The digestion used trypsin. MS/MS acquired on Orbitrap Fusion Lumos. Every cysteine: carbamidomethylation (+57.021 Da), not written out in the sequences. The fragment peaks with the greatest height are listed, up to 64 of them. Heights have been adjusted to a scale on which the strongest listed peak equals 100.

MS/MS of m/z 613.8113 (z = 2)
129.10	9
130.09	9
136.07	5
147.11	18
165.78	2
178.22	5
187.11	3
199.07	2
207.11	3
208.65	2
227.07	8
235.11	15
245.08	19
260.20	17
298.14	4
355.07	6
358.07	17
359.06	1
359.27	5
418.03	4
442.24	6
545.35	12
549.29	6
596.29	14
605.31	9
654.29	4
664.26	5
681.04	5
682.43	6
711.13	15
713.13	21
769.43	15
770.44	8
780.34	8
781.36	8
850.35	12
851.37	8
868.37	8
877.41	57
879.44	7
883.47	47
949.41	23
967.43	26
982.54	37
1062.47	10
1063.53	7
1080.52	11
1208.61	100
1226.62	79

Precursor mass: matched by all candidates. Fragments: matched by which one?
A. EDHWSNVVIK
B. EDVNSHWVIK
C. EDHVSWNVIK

Choose B, EDVNSHWVIK.

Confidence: secure
Interpreted peaks:
* 147.11 = y1
* 260.20 = y2
* 359.27 = y3
* 545.35 = y4
* 769.43 = y6
* 883.47 = y7
* 442.24 = y7++
* 982.54 = y8
* 549.29 = y9++
* 245.08 = b2
* 868.37 = b7
* 967.43 = b8
* 1080.52 = b9
* 129.10 = y1-H2O
* 130.09 = y1-NH3
* 227.07 = b2-H2O
* 664.26 = b6-H2O
* 850.35 = b7-H2O
* 949.41 = b8-H2O
* 1226.62 = precursor